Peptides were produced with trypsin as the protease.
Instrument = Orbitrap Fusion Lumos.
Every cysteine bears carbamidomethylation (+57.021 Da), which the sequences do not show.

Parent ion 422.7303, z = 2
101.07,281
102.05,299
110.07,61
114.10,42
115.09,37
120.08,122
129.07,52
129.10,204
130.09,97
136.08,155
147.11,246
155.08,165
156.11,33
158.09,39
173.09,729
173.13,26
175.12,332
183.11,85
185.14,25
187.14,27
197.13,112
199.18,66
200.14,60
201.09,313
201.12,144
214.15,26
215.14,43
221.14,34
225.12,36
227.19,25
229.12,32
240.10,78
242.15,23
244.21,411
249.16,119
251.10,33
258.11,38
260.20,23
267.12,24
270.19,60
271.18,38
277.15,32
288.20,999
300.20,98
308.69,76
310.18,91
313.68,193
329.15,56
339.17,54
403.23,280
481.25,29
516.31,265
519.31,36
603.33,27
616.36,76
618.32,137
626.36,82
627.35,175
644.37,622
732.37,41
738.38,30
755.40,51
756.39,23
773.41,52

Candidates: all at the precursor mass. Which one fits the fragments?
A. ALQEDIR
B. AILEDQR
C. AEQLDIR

It's C: AEQLDIR.

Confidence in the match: 99%
Fragment ions: y1 = 175.12, y2 = 288.20, y3 = 403.23, y4 = 516.31, y5 = 644.37, y6 = 773.41, b2 = 201.09, b3 = 329.15, y1-17 = 158.09, y2-18 = 270.19, y2-17 = 271.18, y5-18 = 626.36, y5-17 = 627.35, y5-18^2 = 313.68, y6-18 = 755.40, y6-17 = 756.39, a2 = 173.09, internal-LD-28 = 201.12, internal-QL-28 = 214.15, internal-LD = 229.12, internal-EQ-18 = 240.10, internal-QL = 242.15, internal-EQ = 258.11, immonium Q = 101.07, immonium E = 102.05